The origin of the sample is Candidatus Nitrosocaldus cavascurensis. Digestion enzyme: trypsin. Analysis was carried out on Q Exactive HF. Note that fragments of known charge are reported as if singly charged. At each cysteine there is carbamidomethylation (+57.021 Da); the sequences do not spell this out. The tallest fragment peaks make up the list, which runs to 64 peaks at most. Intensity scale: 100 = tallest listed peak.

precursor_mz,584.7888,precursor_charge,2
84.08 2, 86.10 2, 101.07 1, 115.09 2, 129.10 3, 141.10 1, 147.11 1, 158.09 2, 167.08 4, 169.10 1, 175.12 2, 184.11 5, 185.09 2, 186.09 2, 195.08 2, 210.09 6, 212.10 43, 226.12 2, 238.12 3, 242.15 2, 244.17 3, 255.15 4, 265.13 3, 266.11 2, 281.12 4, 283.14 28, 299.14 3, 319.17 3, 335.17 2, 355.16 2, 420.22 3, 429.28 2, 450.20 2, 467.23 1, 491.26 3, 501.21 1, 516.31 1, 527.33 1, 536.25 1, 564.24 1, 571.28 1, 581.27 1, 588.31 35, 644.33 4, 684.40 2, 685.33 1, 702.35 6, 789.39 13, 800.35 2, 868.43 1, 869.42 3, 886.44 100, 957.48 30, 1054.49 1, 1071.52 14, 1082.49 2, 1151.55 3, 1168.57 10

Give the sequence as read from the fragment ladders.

Precursor record: m/z 584.7888 | charge 2+ | neutral mass 1167.563 Da.

y series, read from the C-terminus, beginning at water plus a proton (19.018):
y1 175.12: +156.10 = R
y3 319.17: +144.05 = tentatively G + S, order unknown
y4 420.22: +101.05 = T
y5 491.26: +71.04 = A
y6 588.31: +97.05 = P
y7 702.35: +114.04 = N
y8 789.39: +87.04 = S
y9 886.44: +97.05 = P
y10 957.48: +71.04 = A
y11 1071.52: +114.04 = N
The last y ion falls 97.05 short of MH+, which corresponds to P

b ions, from the N-terminus, starting at a proton (1.007):
b2 212.10: +211.09 = tentatively N + P, order unknown
b3 283.14: +71.04 = A
b5 467.23: +184.09 = tentatively P + S, order unknown
b6 581.27: +114.04 = N

That gives PNAPSNPAT[144.05]R; these steps do not settle the rest.

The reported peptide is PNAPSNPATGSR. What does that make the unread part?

The gap of 144.05 is GS, calculated 144.053.
The peptide's calculated mass is 1167.563 Da.

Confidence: confident, 99%
Marked peaks: internal AP-CO 141.10, y1-NH3 158.09, internal PS-H2O 167.08, internal AP 169.10, y1 175.12, a2 184.11, internal PS 185.09, internal NA 186.09, b2-NH3 195.08, b2 212.10, a3 255.15, b3-H2O 265.13, b3-NH3 266.11, internal PSN-H2O 281.12, b3 283.14, internal PSN 299.14, y3 319.17, y4 420.22, b5-NH3 450.20, b5 467.23, y5 491.26, b6-NH3 564.24, y6-NH3 571.28, b6 581.27, y6 588.31, y7-NH3 685.33, y7 702.35, y8 789.39, y9-H2O 868.43, y9-NH3 869.42, y9 886.44, y10 957.48, y11-NH3 1054.49, y11 1071.52, prec 1168.57